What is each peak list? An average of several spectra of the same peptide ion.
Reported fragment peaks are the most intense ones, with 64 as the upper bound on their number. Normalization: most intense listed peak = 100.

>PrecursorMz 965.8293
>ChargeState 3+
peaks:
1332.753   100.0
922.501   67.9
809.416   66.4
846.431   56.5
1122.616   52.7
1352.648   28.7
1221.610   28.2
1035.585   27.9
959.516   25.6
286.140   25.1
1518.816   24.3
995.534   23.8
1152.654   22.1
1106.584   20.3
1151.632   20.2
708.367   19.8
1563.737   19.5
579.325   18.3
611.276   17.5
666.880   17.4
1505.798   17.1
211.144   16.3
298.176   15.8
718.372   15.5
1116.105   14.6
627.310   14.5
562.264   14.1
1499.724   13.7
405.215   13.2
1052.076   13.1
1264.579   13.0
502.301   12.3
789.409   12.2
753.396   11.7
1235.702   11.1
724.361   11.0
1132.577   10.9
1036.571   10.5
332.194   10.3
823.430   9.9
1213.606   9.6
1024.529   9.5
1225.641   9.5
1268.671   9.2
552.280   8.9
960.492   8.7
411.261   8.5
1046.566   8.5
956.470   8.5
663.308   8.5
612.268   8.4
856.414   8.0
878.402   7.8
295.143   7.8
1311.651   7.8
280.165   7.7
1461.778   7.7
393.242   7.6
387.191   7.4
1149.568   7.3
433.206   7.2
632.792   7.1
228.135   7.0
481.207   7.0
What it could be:
1. GTGKW[+31.9898]TSQSALDLGEPLSLITESVFAR	99%
Mods: dioxidation on W5
Chemical formula: C127H203N33O44
Monoisotopic mass: 2894.4662 Da
Explained intensity: 50%
Protein match: 6-phosphogluconate dehydrogenase, decarboxylating (gnd, P00350)
Order taken from the database: G1-W5, S7-Q8, S9-D12, G14-E15, S23-R27
Ions assigned: 1332.753 -> y12 | 922.501 -> y8 | 809.416 -> y7 | 1122.616 -> y10 | 1035.585 -> y9 | 286.140 -> int DLG | 1518.816 -> y14 | 708.367 -> y6 | 1563.737 -> b15 | 579.325 -> y5 | 666.880 -> y12++ | 211.144 -> int PL | 298.176 -> int PLS | 562.264 -> b5 | 405.215 -> y7++ | 1264.579 -> b12 | 1235.702 -> y11 | 411.261 -> int PLSL | 663.308 -> b6 | 878.402 -> b8 | 280.165 -> int PLS-H2O | 387.191 -> int SALD | 632.792 -> b12++

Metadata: Sample source (organism): Escherichia coli. Fragmented using HCD.